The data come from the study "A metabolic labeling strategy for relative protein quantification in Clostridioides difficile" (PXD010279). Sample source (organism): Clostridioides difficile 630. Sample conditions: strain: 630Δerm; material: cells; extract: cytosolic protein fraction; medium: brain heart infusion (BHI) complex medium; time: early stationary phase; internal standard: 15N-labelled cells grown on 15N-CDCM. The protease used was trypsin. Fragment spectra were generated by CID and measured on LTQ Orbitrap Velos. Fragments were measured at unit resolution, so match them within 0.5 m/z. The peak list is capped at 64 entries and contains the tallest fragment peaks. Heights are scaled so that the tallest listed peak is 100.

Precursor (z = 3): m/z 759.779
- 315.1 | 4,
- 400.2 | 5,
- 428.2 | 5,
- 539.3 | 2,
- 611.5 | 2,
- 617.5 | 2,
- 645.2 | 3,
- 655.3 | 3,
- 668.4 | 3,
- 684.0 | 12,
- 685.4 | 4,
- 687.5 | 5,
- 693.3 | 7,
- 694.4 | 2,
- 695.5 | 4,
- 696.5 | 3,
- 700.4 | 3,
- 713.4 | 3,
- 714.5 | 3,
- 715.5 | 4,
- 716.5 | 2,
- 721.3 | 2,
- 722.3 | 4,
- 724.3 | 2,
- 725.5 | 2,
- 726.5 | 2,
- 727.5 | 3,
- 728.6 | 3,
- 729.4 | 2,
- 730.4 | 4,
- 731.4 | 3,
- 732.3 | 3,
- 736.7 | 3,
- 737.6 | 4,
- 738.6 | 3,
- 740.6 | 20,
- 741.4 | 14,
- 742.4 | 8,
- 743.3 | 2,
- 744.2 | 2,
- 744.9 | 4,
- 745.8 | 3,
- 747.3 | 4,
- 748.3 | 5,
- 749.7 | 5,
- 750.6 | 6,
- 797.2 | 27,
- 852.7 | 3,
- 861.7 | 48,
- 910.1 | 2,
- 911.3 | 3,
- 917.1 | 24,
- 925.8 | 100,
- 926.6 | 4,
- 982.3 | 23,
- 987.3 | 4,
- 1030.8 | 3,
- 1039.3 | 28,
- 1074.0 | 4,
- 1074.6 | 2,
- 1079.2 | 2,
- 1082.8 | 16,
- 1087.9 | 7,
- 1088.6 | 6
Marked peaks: y_6 687.5; y_12++ 684.0; y_13++ 740.6; y_14++ 797.2; y_15++ 861.7; y_16++ 925.8; y_17++ 982.3; y_18++ 1039.3; y_19++ 1082.8; b_4 428.2; b_6 685.4
Top candidate: ISNIQELLPVLEQIVQQGKK [fairly high]
PTMs: none; Formula: C102H177N27O31; Intensity explained: 57%; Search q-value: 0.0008; Protein match: Chaperonin GroEL (groEL, Q18CT5); Position in protein: 225-244; Precursor neutral mass: 2276.315 Da; Order not shown by the fragments: P9-I14, V15-K20